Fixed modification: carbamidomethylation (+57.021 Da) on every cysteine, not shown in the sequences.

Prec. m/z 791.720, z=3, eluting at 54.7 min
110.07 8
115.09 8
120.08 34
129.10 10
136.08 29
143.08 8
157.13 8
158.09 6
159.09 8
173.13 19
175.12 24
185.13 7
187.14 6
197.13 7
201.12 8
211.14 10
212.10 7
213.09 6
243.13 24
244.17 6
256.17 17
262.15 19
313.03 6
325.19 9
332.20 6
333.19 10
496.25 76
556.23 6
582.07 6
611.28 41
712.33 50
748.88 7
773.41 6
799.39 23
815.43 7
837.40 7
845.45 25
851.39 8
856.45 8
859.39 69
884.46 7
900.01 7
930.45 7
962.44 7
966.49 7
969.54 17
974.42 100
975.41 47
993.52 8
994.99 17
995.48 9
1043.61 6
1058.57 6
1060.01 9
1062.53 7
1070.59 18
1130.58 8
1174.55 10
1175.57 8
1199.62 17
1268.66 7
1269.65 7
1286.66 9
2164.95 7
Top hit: AALETVDRLTESLDFTDYASR [fairly confident, 90%]
PTMs: none
Theoretical neutral mass: 2372.1496 Da
Matched intensity: 67%
Source protein: Serine/threonine-protein kinase mTOR (MTOR, P42345)
Location: 1134-1154
Organism: Homo sapiens
Observed mass: 2372.138 Da
Peak assignments: 175.12 -> y1 +R; 262.15 -> y2 +S; 333.19 -> y3 +A; 496.25 -> y4 +Y; 611.28 -> y5 +D; 712.33 -> y6 +T; 859.39 -> y7 +F; 974.42 -> y8 +D; 1174.55 -> y10 +SL; 837.40 -> y14^2+; 994.99 -> y17^2+ +TVD; 143.08 -> b2 +AA; 256.17 -> b3 +L; 856.45 -> b8; 969.54 -> b9 +L; 1070.59 -> b10 +T; 1199.62 -> b11 +E; 1286.66 -> b12 +S; 158.09 -> y1-17; 748.88 -> b14-18^2+; 930.45 -> b17-18^2+; 115.09 -> a2; 157.13 -> internal AL-28; 173.13 -> internal TV-28; 185.13 -> internal AL; 201.12 -> internal TV; 243.13 -> internal LE; 120.08 -> F immonium; 136.08 -> Y immonium

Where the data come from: Origin (species): Homo sapiens. Protease used: trypsin. Fragmentation by HCD.